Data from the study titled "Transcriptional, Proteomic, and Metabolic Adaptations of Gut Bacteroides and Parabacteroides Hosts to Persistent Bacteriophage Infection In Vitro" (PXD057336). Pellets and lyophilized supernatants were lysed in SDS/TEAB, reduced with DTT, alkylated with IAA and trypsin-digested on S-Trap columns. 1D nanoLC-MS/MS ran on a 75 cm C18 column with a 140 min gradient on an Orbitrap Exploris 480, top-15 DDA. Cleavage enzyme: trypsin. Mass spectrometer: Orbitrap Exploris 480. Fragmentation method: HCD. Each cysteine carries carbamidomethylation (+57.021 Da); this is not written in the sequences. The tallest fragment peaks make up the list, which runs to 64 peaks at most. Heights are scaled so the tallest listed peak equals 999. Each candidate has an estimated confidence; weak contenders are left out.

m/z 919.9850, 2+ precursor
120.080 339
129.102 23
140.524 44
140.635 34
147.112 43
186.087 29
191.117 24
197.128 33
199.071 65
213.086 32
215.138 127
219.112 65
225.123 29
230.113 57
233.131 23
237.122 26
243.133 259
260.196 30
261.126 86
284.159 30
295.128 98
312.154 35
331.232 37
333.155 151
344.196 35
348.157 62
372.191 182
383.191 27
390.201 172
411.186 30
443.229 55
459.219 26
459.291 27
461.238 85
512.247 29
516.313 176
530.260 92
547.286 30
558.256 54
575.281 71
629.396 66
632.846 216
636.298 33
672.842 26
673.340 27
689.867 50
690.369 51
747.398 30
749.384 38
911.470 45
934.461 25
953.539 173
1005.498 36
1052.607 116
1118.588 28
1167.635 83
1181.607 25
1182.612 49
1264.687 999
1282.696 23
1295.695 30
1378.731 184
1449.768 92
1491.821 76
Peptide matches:
  ELFANPDVD(-h2o)GGLIGGAALK: 0.85
Modifications: dehydration on D9; Monoisotopic mass: 1837.9574 Da; Mass error: -1.1 ppm; Backbone bonds with an ion: 13 of 18; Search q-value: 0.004; Measured neutral mass: 1837.955 Da; Order taken from the database: E1-L2, D9-L12, G15-A16
Assignments:
120.080 → imm F
129.102 → y1-H2O
147.112 → y1
186.087 → internal AN
191.117 → internal FA-CO
213.086 → internal PD
215.138 → a2
219.112 → internal FA
225.123 → b2-H2O
243.133 → b2
260.196 → y2
312.154 → internal PDV
331.232 → y3
333.155 → internal FAN
372.191 → b3-H2O
390.201 → b3
443.229 → b4-H2O
459.291 → y5
461.238 → b4
516.313 → y6
547.286 → a5
558.256 → b5-NH3
575.281 → b5
629.396 → y7
632.846 → y14 2+
689.867 → y15 2+
690.369 → y15 2+ isotope
911.470 → precursor-NH3 2+
953.539 → y11
1052.607 → y12
1167.635 → y13
1264.687 → y14
1378.731 → y15
1449.768 → y16